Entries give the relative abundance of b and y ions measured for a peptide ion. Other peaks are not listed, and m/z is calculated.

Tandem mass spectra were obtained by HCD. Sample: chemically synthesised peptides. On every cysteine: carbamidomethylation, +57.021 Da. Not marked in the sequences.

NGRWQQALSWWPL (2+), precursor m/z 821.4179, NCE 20
[229.155, 999] y2
[328.173, 11] b3
[415.234, 204] y3
[477.749, 11] b8^2
[514.252, 11] b4
[521.265, 22] b9^2
[601.313, 10] y4
[614.305, 85] b10^2
[642.311, 31] b5
[688.345, 43] y5
[707.344, 269] b11^2
[755.871, 70] b12^2
[770.369, 26] b6
[801.429, 16] y6
[841.406, 43] b7
[954.490, 156] b8
[1041.522, 79] b9
[1227.602, 291] b10
[1413.681, 642] b11

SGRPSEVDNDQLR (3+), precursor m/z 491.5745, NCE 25
[145.061, 14] b2
[175.119, 117] y1
[208.634, 8] y3^2
[243.127, 15] b5^2
[266.148, 13] y4^2
[288.203, 131] y2
[301.162, 95] b3
[307.648, 180] b6^2
[323.169, 61] y5^2
[357.182, 158] b7^2
[380.683, 64] y6^2
[398.215, 14] b4
[414.696, 158] b8^2
[416.262, 210] y3
[430.217, 54] y7^2
[471.717, 35] b9^2
[485.247, 75] b5
[529.231, 66] b10^2
[531.289, 285] y4
[538.254, 6] y9^2
[586.781, 19] y10^2
[593.260, 17] b11^2
[614.289, 999] b6
[645.331, 390] y5
[649.802, 5] b12^2
[664.831, 9] y11^2
[693.342, 18] y12^2
[713.358, 221] b7
[760.358, 521] y6
[828.385, 123] b8
[859.427, 56] y7
[942.428, 9] b9
[1057.454, 6] b10
[1185.513, 5] b11

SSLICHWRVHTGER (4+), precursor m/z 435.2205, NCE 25
[175.071, 157] b2
[175.119, 39] y1
[231.619, 22] y4^2
[288.155, 14] b3
[300.148, 6] y5^2
[304.162, 9] y2
[361.183, 29] y3
[393.204, 54] y9^3
[426.217, 77] b10^3
[427.733, 39] y7^2
[446.548, 321] y10^3
[462.231, 45] y4
[478.907, 32] b12^3
[484.242, 543] y11^3
[520.773, 125] y8^2
[521.937, 999] y12^3
[550.948, 516] y13^3
[589.302, 190] y9^2
[599.290, 8] y5
[638.822, 8] b10^2
[669.318, 410] y10^2
[698.358, 7] y6
[717.857, 6] b12^2
[725.860, 134] y11^2

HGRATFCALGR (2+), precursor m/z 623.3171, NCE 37
[175.119, 999] y1
[195.088, 439] b2
[232.140, 118] y2
[345.224, 76] y3
[351.189, 181] b3
[415.690, 450] b7^2
[416.262, 63] y4
[451.208, 491] b8^2
[507.751, 119] b9^2
[526.277, 188] y9^2
[536.261, 94] b10^2
[554.788, 247] y10^2
[576.292, 139] y5
[670.342, 89] b6
[723.361, 231] y6
[824.408, 273] y7
[830.373, 61] b7
[895.445, 659] y8
[901.410, 292] b8
[1014.494, 95] b9
[1071.515, 205] b10

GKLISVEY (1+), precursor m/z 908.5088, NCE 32
[182.081, 23] y1
[186.124, 934] b2
[299.208, 999] b3
[311.124, 166] y2
[410.192, 46] y3
[412.292, 832] b4
[497.224, 34] y4
[499.324, 324] b5
[598.392, 480] b6
[610.308, 67] y5
[723.392, 25] y6
[727.435, 283] b7

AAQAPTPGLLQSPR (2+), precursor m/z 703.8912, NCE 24
[143.081, 34] b2
[175.119, 3] y1
[271.140, 495] b3
[272.172, 27] y2
[342.177, 453] b4
[359.204, 48] y3
[434.256, 128] y8^2
[439.230, 21] b5
[484.780, 6] y9^2
[487.262, 31] y4
[533.306, 226] y10^2
[540.278, 61] b6
[568.825, 134] y11^2
[600.346, 44] y5
[632.854, 59] y12^2
[637.330, 2] b7
[668.373, 11] y13^2
[713.430, 10] y6
[770.452, 16] y7
[807.436, 17] b9
[867.505, 260] y8
[920.520, 11] b10
[968.552, 47] y9
[1048.579, 27] b11
[1065.605, 999] y10
[1135.611, 7] b12
[1136.642, 132] y11
[1264.701, 3] y12